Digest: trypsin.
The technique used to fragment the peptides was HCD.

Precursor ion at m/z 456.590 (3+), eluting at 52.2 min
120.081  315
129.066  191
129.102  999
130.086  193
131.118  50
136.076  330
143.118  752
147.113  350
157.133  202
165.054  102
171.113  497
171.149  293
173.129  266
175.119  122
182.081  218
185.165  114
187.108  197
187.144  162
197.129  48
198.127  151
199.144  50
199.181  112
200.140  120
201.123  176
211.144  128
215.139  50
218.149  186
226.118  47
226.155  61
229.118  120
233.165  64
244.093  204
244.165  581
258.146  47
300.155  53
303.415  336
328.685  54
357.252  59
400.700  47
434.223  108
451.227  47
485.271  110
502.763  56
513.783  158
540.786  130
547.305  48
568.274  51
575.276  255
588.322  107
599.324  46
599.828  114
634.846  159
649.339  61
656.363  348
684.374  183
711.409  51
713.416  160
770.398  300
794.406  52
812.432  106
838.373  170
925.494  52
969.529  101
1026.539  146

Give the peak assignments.
147.113 is y1 +K, 244.165 is y2 +P, 357.252 is y3 +L, 656.363 is y6 +PSD, 328.685 is y6++, 770.398 is y7 +N, 969.529 is y9 +AK, 485.271 is y9++, 599.324 is y11++ +VE, 634.846 is y12++ +A, 171.113 is b2 +VA, 129.102 is y1-H2O, 130.086 is y1-NH3, 226.155 is y2-H2O, 540.786 is y10-H2O++, 143.118 is a2, 300.155 is internal-AVE

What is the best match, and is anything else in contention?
{"VAVEAKNPSDLPK": "99%"}

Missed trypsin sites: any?
1, after K6.